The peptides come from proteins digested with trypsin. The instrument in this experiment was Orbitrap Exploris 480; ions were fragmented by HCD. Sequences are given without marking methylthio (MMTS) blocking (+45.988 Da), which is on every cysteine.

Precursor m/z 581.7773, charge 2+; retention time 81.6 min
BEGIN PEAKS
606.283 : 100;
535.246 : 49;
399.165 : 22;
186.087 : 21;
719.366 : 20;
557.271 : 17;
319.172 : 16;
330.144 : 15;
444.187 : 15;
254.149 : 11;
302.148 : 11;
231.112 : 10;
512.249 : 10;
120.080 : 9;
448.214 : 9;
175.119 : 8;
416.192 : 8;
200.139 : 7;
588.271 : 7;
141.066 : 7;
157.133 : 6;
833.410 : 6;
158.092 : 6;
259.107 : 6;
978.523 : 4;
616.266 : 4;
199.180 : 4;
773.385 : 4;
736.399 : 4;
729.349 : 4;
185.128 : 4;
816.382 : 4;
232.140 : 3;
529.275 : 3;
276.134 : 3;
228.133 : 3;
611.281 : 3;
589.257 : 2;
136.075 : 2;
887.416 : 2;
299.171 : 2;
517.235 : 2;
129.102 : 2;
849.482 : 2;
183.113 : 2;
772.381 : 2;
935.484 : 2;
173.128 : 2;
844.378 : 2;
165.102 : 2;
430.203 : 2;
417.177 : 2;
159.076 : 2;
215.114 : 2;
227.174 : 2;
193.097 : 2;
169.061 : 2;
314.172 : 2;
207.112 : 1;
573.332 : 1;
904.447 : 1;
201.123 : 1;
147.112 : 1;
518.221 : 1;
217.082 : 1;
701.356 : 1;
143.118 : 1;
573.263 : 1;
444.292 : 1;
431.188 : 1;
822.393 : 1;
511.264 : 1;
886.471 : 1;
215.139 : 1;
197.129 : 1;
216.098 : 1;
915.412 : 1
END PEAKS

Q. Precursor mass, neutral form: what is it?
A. The neutral mass is 1161.540 Da, from (m/z − 1.00728) × 2.

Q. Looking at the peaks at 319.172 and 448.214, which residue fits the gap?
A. Gap of 129.042 observed, consistent with residue mass 129.043 for glutamate (E).

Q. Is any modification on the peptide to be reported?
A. Yes. Present: cyclisation to pyroglutamate on the N-terminus.

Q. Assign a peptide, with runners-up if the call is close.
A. (pyro)-QFANIASESGR (almost certain)

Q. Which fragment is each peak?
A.
120.080 → imm. F
141.066 → int(AS-H2O)
157.133 → int(IA-CO)
158.092 → y1-NH3+
159.076 → int(AS)
175.119 → y1+
185.128 → int(IA)
186.087 → int(AN)
200.139 → int(NI-CO)
215.114 → y2-NH3+
217.082 → int(SE)
228.133 → int(NI)
231.112 → a2+
232.140 → y2+
259.107 → b2+
299.171 → int(ANI)
302.148 → a3+
319.172 → y3+
330.144 → b3+
416.192 → a4+
430.203 → y4-H2O+
431.188 → y4-NH3+
444.187 → b4+
448.214 → y4+
517.235 → y5-H2O+
518.221 → y5-NH3+
529.275 → a5+
535.246 → y5+
557.271 → b5+
573.263 → precursor-NH3++
588.271 → y6-H2O+
589.257 → y6-NH3+
606.283 → y6+
611.281 → b6-NH3+
701.356 → y7-H2O+
719.366 → y7+
816.382 → y8-NH3+
833.410 → y8+
844.378 → b8+
887.416 → y9-NH3+
904.447 → y9+

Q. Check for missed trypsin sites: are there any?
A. Zero missed sites.

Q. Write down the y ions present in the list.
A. y1, y2, y3, y4, y5, y6, y7, y8 and y9.

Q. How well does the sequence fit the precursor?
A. The expected m/z is 581.7780, making the error -1.2 ppm.

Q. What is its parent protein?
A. Uncharacterized protein (Mp_4g15120, A0AAF6BA33), residues 701 to 711 (other genes whose proteins hold it: 1).